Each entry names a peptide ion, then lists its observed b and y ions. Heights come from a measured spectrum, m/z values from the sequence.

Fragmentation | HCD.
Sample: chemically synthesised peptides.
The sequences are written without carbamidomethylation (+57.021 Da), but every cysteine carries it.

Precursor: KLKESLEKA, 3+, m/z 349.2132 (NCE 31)
218.15:999 y2
242.19:477 b2
347.19:536 y3
402.73:190 y7 2+
459.27:196 y8 2+
547.31:317 y5
676.35:347 y6

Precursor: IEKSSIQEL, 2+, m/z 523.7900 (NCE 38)
132.10:499 y1
243.13:999 b2
261.14:44 y2
389.20:24 y3
393.72:9 b7 2+
458.26:68 b4
545.29:145 b5
658.38:114 b6
786.44:64 b7
804.45:121 y7
915.48:31 b8
933.49:52 y8

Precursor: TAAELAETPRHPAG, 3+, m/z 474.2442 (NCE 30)
147.08:183 y2
173.09:999 b2
244.13:643 y3
317.67:40 y6 2+
368.20:111 y7 2+
373.17:126 b4
381.19:60 y4
432.72:64 y8 2+
468.24:285 y9 2+
524.78:272 y10 2+
589.30:262 y11 2+
624.82:623 y12 2+
634.34:459 y6
660.34:110 y13 2+
735.39:316 y7
864.43:319 y8
935.47:378 y9
1048.55:105 y10

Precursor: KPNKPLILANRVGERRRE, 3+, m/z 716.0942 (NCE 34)
148.06:261 y1
226.15:248 b2
304.16:117 y2
340.20:391 b3
468.29:184 b4
616.36:67 y4
765.96:67 b14 2+
791.47:102 y13 2+
839.99:999 y14 2+
904.04:193 y15 2+
961.06:380 y16 2+
1009.59:330 y17 2+

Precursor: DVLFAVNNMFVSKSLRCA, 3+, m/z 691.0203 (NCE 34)
215.10:999 b2
250.09:62 y2
328.19:724 b3
406.19:63 y3
475.26:49 b4
519.27:63 y4
534.29:75 y9 2+
546.29:81 b5
606.30:266 y5
645.36:63 b6
656.83:99 y11 2+
713.85:435 y12 2+
734.40:150 y6
763.38:382 y13 2+
798.90:514 y14 2+
821.43:471 y7
872.44:454 y15 2+
873.45:105 b8
920.50:365 y8
928.98:122 y16 2+
1067.57:334 y9
1198.61:135 y10
1312.65:60 y11

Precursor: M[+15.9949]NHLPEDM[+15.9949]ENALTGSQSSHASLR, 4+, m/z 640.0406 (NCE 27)
175.12:29 y1
262.09:13 b2
288.20:11 y2
292.17:14 y5 2+
335.69:8 y6 2+
369.67:9 b6 2+
375.24:34 y3
377.52:12 y11 3+
379.20:15 y7 2+
399.14:46 b3
415.22:16 y12 3+
427.18:72 b7 2+
443.23:25 y8 2+
446.27:43 y4
486.75:66 y9 2+
500.70:126 b8 2+
512.23:170 b4
515.26:404 y10 2+
565.22:86 b9 2+
565.78:999 y11 2+
568.94:18 y16 3+
583.33:38 y5
622.24:97 b10 2+
622.32:653 y12 2+
657.76:301 b11 2+
657.84:241 y13 2+
670.36:39 y6
682.64:36 y19 3+
714.30:19 b12 2+
714.86:190 y14 2+
720.34:20 y20 3+
738.32:80 b6
757.40:78 y7
764.82:18 b13 2+
779.38:86 y15 2+
852.90:8 y16 2+
853.35:93 b7
885.45:24 y8
910.42:8 y17 2+
972.49:16 y9
1000.39:55 b8
1029.51:52 y10
1129.43:38 b9
1243.47:9 b10
1314.51:18 b11

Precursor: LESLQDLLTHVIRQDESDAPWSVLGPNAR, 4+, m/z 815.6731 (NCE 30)
175.12:18 y1
229.13:27 y4 2+
243.13:82 b2
257.64:14 y5 2+
314.18:50 y6 2+
330.17:19 b3
457.25:322 y4
514.27:999 y5
548.80:78 y10 2+
571.31:9 b5
627.36:549 y6
698.36:36 b18 3+
722.03:53 b19 3+
726.43:114 y7
754.39:26 b20 3+
799.42:17 b7
813.46:185 y8
845.42:23 b22 3+
881.48:28 b15 2+
946.00:18 b16 2+
989.52:17 b17 2+
999.54:43 y9
1006.52:40 y27 3+
1047.03:177 b18 2+
1082.55:633 b19 2+
1096.59:19 y10
1131.07:32 b20 2+
1167.63:17 y11
1224.11:43 b21 2+
1267.63:85 b22 2+
1317.16:45 b23 2+

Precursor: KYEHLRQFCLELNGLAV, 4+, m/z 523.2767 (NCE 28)
118.09:379 y1
189.12:373 y2
421.54:20 b9 3+
459.24:11 b10 3+
502.25:108 b11 3+
539.95:59 b12 3+
577.96:180 b13 3+
596.97:619 b14 3+
631.81:35 b9 2+
634.66:17 b15 3+
658.34:19 b16 3+
688.35:56 b10 2+
752.87:225 b11 2+
809.41:163 b12 2+
866.44:53 b13 2+
894.95:999 b14 2+
951.49:103 b15 2+

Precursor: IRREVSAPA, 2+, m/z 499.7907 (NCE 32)
187.11:999 y2
258.14:74 y3
270.19:13 b2
278.17:102 b4 2+
327.71:37 b5 2+
345.18:4 y4
371.22:167 b6 2+
406.74:257 b7 2+
426.29:54 b3
443.25:36 y8 2+
444.25:9 y5
455.27:128 b8 2+
555.34:17 b4
654.40:9 b5
729.39:58 y7
741.44:10 b6
812.47:72 b7

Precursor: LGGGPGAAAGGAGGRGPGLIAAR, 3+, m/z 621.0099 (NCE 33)
171.11:96 b2
175.12:81 y1
228.13:38 b3
285.16:61 b4
317.19:8 y3
430.28:13 y4
439.23:16 b6
510.27:37 b7
512.80:41 y11 2+
548.32:24 y12 2+
576.83:88 y13 2+
581.30:19 b8
605.34:500 y14 2+
640.86:712 y15 2+
652.34:13 b9
676.38:999 y16 2+
697.44:17 y7
711.90:333 y17 2+
740.41:438 y18 2+
754.46:31 y8
766.38:71 b11
788.94:463 y19 2+
817.45:92 y20 2+
845.96:179 y21 2+
874.47:371 y22 2+

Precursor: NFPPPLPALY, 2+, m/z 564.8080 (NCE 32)
182.08:999 y1
262.12:220 b2
295.17:357 y2
359.17:221 b3
463.26:304 y4
666.36:519 b6
770.44:263 y7
834.45:276 b8
867.50:443 y8

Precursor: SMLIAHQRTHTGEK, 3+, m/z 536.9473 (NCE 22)
147.11:24 y1
219.08:289 b2
332.16:131 b3
445.25:26 b4
478.75:46 y8 2+
547.28:162 y9 2+
582.80:364 y10 2+
639.34:525 y11 2+
695.88:999 y12 2+
731.86:98 b13 2+
761.40:21 y13 2+

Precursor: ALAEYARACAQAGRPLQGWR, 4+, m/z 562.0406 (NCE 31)
175.12:38 y1
185.13:109 b2
256.17:23 b3
378.71:8 y6 2+
385.21:10 b4
520.79:18 y9 2+
542.95:18 y14 3+
548.27:11 b5
566.63:54 y15 3+
567.29:20 b16 3+
584.82:137 y10 2+
620.98:209 y16 3+
664.00:276 y17 3+
687.68:999 y18 3+
691.01:9 b19 3+
700.35:201 y12 2+
725.37:40 y19 3+
735.87:27 y13 2+
745.37:6 b14 2+
756.42:55 y6
775.41:6 b7
793.90:6 b15 2+
813.92:14 y14 2+
930.97:7 y16 2+

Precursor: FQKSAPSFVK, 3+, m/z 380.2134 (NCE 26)
147.11:347 y1
197.13:13 y3 2+
246.13:44 b4 2+
246.18:243 y2
276.13:266 b2
281.65:78 b5 2+
289.17:958 y5 2+
324.69:4 y6 2+
330.18:17 b6 2+
368.21:4 y7 2+
373.70:7 b7 2+
393.25:235 y3
404.23:78 b3
432.25:124 y8 2+
480.28:729 y4
491.26:186 b4
496.28:32 y9 2+
562.30:233 b5
577.33:999 y5
648.37:83 y6
735.40:286 y7
746.38:43 b7
863.50:13 y8
893.45:29 b8